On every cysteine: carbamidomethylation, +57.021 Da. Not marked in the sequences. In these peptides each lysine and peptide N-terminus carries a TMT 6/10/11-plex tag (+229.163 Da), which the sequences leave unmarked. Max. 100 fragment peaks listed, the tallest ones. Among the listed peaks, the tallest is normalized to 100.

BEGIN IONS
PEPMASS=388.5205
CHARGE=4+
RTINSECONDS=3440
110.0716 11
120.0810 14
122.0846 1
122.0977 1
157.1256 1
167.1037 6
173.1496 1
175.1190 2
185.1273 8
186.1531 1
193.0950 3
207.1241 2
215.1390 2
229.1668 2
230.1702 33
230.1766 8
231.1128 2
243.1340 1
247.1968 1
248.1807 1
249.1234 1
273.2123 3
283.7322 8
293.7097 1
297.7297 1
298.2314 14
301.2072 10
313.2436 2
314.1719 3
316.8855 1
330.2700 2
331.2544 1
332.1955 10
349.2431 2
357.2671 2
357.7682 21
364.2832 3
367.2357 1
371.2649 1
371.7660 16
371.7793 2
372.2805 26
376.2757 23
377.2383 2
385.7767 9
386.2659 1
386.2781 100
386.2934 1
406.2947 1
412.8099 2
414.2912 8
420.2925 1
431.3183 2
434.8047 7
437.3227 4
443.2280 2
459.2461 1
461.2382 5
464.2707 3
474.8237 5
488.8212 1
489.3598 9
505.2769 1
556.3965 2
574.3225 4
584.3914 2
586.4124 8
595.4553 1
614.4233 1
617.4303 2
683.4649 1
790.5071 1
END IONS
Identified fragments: 376.2757 (y_1+ +K), 489.3598 (y_2+ +I), 586.4124 (y_3+ +P), 293.7097 (y_3++), 683.4649 (y_4+ +P), 301.2072 (b_1+ +A), 414.2912 (b_2+ +L), 386.2781 (b_3++ +K), 434.8047 (b_4++ +P), 273.2123 (a_1+), 386.2934 (a_2+), 230.1702 (cleaved tag)
Best hit: ALKPPPIK [firm, 99%]
Modified residues: only the fixed ones
Molecular formula: C66[13C]12H134N13[15N]3O15
Theoretical neutral mass: 1550.0528 Da
Mass error: +0.0 ppm
Taxon: Homo sapiens

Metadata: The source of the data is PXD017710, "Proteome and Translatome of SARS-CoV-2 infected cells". Source organism: Homo sapiens. Recorded for this sample: run type: fraction series; material: cells; fraction: 8. Proteolysis was carried out with trypsin. How were the spectra acquired? On Q Exactive HF, using HCD.